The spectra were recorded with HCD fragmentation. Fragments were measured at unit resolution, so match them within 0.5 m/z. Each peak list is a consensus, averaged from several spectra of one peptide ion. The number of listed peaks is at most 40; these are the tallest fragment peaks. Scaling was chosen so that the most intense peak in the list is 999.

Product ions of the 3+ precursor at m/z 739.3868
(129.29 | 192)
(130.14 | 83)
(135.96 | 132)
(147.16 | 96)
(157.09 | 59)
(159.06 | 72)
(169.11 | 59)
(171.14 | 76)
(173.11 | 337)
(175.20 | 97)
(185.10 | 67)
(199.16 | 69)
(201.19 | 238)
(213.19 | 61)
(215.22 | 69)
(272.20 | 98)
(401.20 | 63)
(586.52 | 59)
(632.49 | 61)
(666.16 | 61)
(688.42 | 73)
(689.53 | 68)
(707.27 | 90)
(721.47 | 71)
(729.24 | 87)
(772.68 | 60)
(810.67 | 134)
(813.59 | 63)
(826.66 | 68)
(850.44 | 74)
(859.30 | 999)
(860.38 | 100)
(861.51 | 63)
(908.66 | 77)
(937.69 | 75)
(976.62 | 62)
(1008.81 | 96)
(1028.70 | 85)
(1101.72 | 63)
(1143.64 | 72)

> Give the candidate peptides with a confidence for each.
- TVAEVPPEHLDQQVQLWAR, probability 99%

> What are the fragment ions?
859.30  y14^2+
173.11  a2
201.19  b2
810.67  y13^2+
272.20  b3
175.20  y1
1008.81  y17^2+
1028.70  y8
908.66  y15^2+
688.42  y11-H2O^2+
1143.64  y9
159.06  Imm-W
401.20  b4
157.09  y1-H2O